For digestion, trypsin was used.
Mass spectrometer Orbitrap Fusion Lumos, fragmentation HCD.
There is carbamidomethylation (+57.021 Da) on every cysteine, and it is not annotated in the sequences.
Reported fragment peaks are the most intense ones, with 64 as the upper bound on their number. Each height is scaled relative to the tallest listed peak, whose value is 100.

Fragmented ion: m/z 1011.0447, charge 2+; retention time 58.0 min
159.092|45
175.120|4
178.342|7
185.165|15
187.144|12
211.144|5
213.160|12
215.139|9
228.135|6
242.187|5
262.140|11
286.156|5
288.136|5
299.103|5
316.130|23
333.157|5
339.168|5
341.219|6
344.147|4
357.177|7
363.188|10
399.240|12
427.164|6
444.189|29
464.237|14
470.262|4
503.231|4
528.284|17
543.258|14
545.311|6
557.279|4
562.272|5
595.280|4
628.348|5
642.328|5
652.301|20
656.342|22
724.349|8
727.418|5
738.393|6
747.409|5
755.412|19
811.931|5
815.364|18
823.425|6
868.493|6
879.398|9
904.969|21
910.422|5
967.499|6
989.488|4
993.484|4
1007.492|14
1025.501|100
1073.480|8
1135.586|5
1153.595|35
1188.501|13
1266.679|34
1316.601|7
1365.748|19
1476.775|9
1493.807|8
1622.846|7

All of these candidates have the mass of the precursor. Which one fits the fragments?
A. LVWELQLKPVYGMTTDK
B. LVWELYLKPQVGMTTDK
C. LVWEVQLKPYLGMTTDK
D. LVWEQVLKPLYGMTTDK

LVWEQVLKPLYGMTTDK, labeled D.

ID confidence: 99%
Fragment assignments: 262.14 = y2; 363.19 = y3; 464.24 = y4; 595.28 = y5; 652.30 = y6; 815.36 = y7; 1025.50 = y9; 1153.60 = y10; 1266.68 = y11; 1365.75 = y12; 1493.81 = y13; 747.41 = y13²⁺; 1622.85 = y14; 811.93 = y14²⁺; 904.97 = y15²⁺; 213.16 = b2; 399.24 = b3; 528.28 = b4; 656.34 = b5; 755.41 = b6; 868.49 = b7; 1007.49 = y9-H2O; 1135.59 = y10-H2O; 1476.78 = y13-NH3; 185.17 = a2; 628.35 = a5; 727.42 = a6; 211.14 = PL internal; 228.14 = QV internal; 242.19 = LK internal; 286.16 = VW internal; 288.14 = WE-CO internal; 316.13 = WE internal; 339.17 = EQV-H2O internal; 341.22 = QVL internal; 357.18 = EQV internal; 444.19 = WEQ internal; 470.26 = EQVL internal; 543.26 = VWEQ internal; 562.27 = PLYGM internal; 159.09 = immonium W
Likely co-fragmented peptide: TIIDDFKDYADLCFER [z=2] - 175.12 = y1; 215.14 = b2; 724.35 = y5; 1073.48 = y8; 1188.50 = y9; 1316.60 = y10